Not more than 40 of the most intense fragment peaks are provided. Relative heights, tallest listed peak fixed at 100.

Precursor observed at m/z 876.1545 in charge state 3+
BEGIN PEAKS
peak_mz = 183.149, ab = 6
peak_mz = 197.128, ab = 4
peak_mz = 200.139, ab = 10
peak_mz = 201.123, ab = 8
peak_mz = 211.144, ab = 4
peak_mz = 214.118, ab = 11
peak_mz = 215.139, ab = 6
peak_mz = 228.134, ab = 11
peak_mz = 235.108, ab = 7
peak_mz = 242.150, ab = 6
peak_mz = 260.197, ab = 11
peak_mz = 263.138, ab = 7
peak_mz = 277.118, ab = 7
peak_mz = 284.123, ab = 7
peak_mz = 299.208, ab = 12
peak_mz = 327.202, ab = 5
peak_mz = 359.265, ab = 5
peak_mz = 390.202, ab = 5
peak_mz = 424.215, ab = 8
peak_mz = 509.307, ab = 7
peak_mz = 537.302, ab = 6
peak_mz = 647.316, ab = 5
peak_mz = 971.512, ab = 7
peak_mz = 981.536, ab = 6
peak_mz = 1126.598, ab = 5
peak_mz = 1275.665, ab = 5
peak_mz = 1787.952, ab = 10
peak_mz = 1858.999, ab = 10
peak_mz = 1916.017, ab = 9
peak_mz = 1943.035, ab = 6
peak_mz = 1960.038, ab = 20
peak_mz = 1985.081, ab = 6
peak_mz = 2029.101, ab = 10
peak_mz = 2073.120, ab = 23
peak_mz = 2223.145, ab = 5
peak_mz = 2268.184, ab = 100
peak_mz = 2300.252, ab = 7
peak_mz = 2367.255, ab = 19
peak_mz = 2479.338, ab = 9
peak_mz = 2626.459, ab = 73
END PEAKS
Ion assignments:
mz,ion
197.13,int. VP
200.14,int. IN-CO
201.12,int. SL
214.12,b3
215.14,int. LT
228.13,int. IN
242.15,int. GAL
260.20,y2
299.21,a4
327.20,b4
359.27,y3
424.22,b5-NH3
537.30,b6-NH3
971.51,y21-H2O++
1787.95,y19
1859.00,y20
1960.04,y21
2073.12,y22
2268.18,b25
2300.25,y24
2367.26,b26
2626.46,precursor
Top hit: VGGINLLTAGALAGVPAASLVTPADVIK with a calcium ion in place of two protons (+37.947 Da); the site is not settled - weak
Neutral mass: 2625.442 Da

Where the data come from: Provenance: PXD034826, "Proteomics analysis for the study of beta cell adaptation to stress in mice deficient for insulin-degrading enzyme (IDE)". The specimen is from Mus musculus. Experimental condition: strain: NOD; material: pancreatic islets. Proteolysis: trypsin. The mass spectrometer used for acquisition was timsTOF. These are deconvoluted peaks, so an ion of higher charge, the precursor included, can appear at its 1+ m/z.